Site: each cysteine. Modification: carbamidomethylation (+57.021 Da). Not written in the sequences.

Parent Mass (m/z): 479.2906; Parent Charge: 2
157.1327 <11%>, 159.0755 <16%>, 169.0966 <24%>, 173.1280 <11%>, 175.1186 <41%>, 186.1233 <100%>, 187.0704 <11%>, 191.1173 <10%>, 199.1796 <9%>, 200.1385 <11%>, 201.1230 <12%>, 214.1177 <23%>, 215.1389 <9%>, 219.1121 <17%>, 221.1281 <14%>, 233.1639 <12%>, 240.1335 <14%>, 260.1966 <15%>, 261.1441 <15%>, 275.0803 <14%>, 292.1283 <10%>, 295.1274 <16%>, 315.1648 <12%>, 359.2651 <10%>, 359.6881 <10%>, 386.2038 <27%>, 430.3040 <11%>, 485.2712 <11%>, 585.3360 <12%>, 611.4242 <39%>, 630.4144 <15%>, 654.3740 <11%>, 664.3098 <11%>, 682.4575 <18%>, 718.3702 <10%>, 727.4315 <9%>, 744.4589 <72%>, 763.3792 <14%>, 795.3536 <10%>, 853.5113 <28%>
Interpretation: NVNSLAVLK
Match confidence: near certain
Modified residues: none
Theoretical neutral mass: 956.5655 Da
Precursor error: +1.2 ppm
Explained intensity: 39%
Residues the ladder does not order: N1-V2, S4-L5, L8-K9
Matched peaks: 186.1233 -> a2; 214.1177 -> b2; 260.1966 -> y2; 315.1648 -> internal NSL; 359.2651 -> y3; 386.2038 -> internal NSLA; 430.3040 -> y4; 630.4144 -> y6; 727.4315 -> y7-NH3; 744.4589 -> y7

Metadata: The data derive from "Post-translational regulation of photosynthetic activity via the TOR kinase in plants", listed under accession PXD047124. Sampled organism(s): Nicotiana benthamiana. The peptides result from digestion with trypsin. The measurements used Q Exactive as the mass spectrometer and HCD for fragmentation.